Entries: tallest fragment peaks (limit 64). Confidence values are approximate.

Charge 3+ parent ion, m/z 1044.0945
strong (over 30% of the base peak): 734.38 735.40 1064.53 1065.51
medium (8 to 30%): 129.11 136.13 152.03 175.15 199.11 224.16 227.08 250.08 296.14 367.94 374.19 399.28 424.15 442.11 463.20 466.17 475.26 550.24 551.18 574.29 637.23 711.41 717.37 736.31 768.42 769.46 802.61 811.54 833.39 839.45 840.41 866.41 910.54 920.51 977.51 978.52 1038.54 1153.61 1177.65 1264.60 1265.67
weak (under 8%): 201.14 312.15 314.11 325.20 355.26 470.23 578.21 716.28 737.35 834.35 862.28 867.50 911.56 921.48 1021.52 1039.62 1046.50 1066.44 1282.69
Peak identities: no assignments
Ranked matches: unknown
Precursor neutral mass: 3129.262 Da

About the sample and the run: In terms of species, the sample is from Mus musculus. The peptides were measured on Orbitrap Fusion Lumos. The fragment scans are low resolution (about ±0.5 m/z).